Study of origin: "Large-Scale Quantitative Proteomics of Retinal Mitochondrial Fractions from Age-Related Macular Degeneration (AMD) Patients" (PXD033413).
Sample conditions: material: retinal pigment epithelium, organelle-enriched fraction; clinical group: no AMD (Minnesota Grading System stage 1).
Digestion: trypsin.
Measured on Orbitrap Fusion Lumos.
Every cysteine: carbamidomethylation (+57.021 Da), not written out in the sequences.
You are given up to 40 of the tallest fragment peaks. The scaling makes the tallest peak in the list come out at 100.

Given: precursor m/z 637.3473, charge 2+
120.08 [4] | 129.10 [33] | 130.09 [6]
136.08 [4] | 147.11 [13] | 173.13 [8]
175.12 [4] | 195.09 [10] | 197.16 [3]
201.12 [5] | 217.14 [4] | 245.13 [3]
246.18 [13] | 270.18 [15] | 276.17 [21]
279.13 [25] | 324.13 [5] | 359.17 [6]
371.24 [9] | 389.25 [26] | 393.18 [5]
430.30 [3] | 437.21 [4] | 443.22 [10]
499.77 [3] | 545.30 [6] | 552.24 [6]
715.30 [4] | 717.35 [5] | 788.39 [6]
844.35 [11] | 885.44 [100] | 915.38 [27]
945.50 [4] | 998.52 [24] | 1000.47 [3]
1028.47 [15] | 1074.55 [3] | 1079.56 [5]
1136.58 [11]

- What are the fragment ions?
  120.08 imm F, 175.12 y1, 276.17 b2, 371.24 b3-H2O, 389.25 b3, 443.22 y8^2, 499.77 y9^2, 545.30 y4, 717.35 y6, 788.39 y7, 885.44 y8, 998.52 y9

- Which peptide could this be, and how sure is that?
  FKLPAGDLQER
P(correct): 0.99
Likely interfering peptide: HGEIDYEAIVK (2+, m/z 637.32): 147.11 y1, 195.09 b2, 246.18 y2, 324.13 b3, 430.30 y4, 437.21 b4, 552.24 b5, 715.30 b6, 844.35 b7, 915.38 b8, 1028.47 b9, 1079.56 y9, 1136.58 y10